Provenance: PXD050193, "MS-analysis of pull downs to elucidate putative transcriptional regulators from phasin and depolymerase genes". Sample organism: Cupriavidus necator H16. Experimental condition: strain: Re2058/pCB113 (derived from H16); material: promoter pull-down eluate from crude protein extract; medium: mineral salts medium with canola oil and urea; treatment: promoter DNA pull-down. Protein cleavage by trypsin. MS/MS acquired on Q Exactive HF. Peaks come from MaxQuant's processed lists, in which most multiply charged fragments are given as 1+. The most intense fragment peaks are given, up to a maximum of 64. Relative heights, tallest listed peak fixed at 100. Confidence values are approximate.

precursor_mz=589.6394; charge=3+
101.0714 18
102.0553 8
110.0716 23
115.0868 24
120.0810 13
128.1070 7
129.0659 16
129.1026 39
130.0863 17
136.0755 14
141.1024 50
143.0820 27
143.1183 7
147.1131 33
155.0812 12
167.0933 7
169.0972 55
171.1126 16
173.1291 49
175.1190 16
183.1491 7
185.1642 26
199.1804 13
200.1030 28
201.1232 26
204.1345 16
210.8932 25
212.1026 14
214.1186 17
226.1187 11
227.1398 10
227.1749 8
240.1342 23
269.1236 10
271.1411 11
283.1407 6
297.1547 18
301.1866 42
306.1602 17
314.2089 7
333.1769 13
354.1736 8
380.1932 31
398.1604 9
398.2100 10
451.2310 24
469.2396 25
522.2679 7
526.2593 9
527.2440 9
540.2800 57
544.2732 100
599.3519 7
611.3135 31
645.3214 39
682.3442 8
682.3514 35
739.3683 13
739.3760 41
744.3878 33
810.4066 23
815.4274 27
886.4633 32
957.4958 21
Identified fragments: int(AG-CO) at 101.0714; imm(E) at 102.0553; int(AA-CO) at 115.0868; int(AG) at 129.0659; y1-H2O at 129.1026; y1-NH3 at 130.0863; a2 at 141.1024; int(AA) at 143.0820; int(AV-CO) at 143.1183; y1 at 147.1131; y3^2 at 167.0933; b2 at 169.0972; int(AV) at 171.1126; int(VT-CO) at 173.1291; int(AAG) at 200.1030; int(VT) at 201.1232; int(PN) at 212.1026; int(AAA) at 214.1186; b3 at 240.1342; int(PNG) at 269.1236; int(AAAG) at 271.1411; b4 at 297.1547; y3 at 333.1769; b5-H2O at 380.1932; b6-H2O at 451.2310; b6 at 469.2396; b7-H2O at 522.2679; y5-H2O at 526.2593; y5-NH3 at 527.2440; b7 at 540.2800; y5 at 544.2732; b8 at 611.3135; y6 at 645.3214; b9 at 682.3514; b10 at 739.3760; y7 at 744.3878; b11 at 810.4066; y8 at 815.4274; y9 at 886.4633; y10 at 957.4958
Ranked matches:
1) [Delta:H(2)C(2)]-AAAGTAAAAGAAAAVTPNGEK (prob. 0.85)
2) something else (prob. 0.15)
Modified residues: an acetaldehyde adduct on the N-terminus
Theoretical neutral mass: 1765.8959 Da
Error: +0.3 ppm
Matched intensity: 76%
Backbone bonds with an ion: 16 of 20
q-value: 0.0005
Source protein: Hypothetical membrane associated protein (H16_A2637, Q0K8F2)
Protein's organism: Cupriavidus necator
Observed mass: 1765.896 Da